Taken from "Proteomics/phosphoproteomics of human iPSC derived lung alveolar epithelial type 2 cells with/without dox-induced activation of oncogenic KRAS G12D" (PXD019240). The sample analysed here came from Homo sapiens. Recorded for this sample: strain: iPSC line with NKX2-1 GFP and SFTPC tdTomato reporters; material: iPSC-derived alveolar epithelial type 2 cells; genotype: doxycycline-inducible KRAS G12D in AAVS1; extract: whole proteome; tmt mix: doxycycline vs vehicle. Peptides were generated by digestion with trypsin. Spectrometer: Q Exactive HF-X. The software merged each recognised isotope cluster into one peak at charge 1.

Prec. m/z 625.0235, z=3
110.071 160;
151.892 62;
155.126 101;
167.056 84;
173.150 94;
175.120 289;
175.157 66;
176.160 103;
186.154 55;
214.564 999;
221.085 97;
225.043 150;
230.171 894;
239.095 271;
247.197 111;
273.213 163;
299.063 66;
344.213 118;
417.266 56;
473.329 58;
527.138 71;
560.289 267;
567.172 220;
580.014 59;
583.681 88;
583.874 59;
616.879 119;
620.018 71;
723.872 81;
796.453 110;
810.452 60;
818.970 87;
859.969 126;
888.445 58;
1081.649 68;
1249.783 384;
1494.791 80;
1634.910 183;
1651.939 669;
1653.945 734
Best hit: [TMT6plex]-NTDM[Oxidation]K[TMT6plex]YK[TMT6plex]NR (high)
PTMs: a TMT 6/10/11-plex tag on the N-terminus, oxidation on M4, a TMT 6/10/11-plex tag on K5 and a TMT 6/10/11-plex tag on K7; Elemental formula: C72[13C]12H140N19[15N]3O23S; Precursor mass error: -0.5 ppm; Share of listed intensity explained: 27%; Cleavages seen: 4 of 8; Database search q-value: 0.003; Order taken from the database: T2-D3, K5-N8
Interpreted peaks:
230.171 whole tag
1249.783 y6-CH4SO
175.120 y1
560.289 b3
344.213 b1
583.874 y5++
417.266 a2